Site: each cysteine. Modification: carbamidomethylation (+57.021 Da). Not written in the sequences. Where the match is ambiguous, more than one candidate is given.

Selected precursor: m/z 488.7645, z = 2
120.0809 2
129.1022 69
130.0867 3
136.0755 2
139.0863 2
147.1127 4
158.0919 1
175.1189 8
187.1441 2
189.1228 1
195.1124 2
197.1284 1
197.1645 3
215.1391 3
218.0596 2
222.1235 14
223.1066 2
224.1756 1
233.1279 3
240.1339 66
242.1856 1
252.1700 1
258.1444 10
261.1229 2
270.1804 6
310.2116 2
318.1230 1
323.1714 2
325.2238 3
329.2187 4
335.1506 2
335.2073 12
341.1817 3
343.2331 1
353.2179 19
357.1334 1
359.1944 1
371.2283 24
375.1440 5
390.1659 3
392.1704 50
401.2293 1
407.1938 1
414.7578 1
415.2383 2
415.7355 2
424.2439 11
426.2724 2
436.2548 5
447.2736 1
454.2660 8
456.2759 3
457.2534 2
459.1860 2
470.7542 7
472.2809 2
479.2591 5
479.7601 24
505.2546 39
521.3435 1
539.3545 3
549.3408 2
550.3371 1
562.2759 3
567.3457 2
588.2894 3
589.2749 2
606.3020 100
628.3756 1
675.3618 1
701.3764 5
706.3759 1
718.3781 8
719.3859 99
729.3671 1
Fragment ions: {"175.1189": "y1", "335.1506": "y2", "392.1704": "y3", "505.2546": "y4", "606.3020": "y5", "719.3859": "y6", "424.2439": "y7²⁺", "258.1444": "b2", "371.2283": "b3", "472.2809": "b4", "158.0919": "y1-NH3", "318.1230": "y2-NH3", "375.1440": "y3-NH3", "588.2894": "y5-H2O", "589.2749": "y5-NH3", "701.3764": "y6-H2O", "415.2383": "y7-H2O²⁺", "415.7355": "y7-NH3²⁺", "240.1339": "b2-H2O", "353.2179": "b3-H2O", "454.2660": "b4-H2O", "567.3457": "b5-H2O", "343.2331": "a3", "479.7601": "p-H2O²⁺", "187.1441": "LT-CO internal", "197.1284": "LT-H2O internal", "215.1391": "LT internal", "218.0596": "GC internal", "242.1856": "KL internal"}
Best match: EKLTIGCR
ID confidence: 0.99
Also possible: none found
PTMs: only the fixed ones
Molecular formula: C40H73N13O13S
Theoretical neutral mass: 975.5172 Da
Mass error: -2.8 ppm
Intensity explained: 71%
Cleavages seen: 7 of 7
Neutral mass: 975.514 Da
Order not fixed by the main ion series: none

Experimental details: Sample conditions: run type: standard. For these spectra the fragmentation method was HCD. No biological sample was used; the peptides were synthesised.